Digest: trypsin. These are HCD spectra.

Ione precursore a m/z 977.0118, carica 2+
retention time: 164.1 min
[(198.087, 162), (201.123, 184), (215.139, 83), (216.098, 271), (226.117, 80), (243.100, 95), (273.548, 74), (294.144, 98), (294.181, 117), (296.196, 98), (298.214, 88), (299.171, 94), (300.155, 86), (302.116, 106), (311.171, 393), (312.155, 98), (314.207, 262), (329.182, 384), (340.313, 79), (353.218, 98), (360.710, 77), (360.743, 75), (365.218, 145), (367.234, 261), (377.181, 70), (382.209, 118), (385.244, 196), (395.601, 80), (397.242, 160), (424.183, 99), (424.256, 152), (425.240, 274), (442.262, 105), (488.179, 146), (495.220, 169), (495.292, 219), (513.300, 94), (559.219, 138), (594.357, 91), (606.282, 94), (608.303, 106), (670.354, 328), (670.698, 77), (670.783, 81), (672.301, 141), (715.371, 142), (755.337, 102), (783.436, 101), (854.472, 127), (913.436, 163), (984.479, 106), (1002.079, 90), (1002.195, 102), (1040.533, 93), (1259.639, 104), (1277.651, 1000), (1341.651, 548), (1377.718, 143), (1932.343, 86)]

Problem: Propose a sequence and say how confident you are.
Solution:
1. QSLLAVPGM[Oxidation]GEAITGFAFK, 99%

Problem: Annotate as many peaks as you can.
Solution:
y2 294.181
y3 365.218
y6 670.354
y7 783.436
y8 854.472
y10 1040.533
y13 1341.651
b2 216.098
b3 329.182
b4 442.262
b5 513.300
y13-64 1277.651
b2-18 198.087
b3-18 311.171
b3-17 312.155
b4-18 424.256
b4-17 425.240
b5-18 495.292
b6-18 594.357
int SLL-18 296.196
int LLA 298.214
int PGM[Oxidation] 302.116
int SLL 314.207
int TGFA 377.181
int SLLA 385.244
int PGM[Oxidation]GE 488.179
int PGM[Oxidation]GEA 559.219

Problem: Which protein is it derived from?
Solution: Peptidyl-prolyl cis-trans isomerase, PpiC-type (CT0203, Q8KFW7), residues 505 to 523.

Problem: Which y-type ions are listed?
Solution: y2, y3, y6, y7, y8, y10 and y13.

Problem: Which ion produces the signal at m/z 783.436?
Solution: m/z: 783.436 | Ion: y7 | Description: the last 7 residues (ITGFAFK), charge 1+

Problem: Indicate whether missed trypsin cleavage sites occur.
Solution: It has none.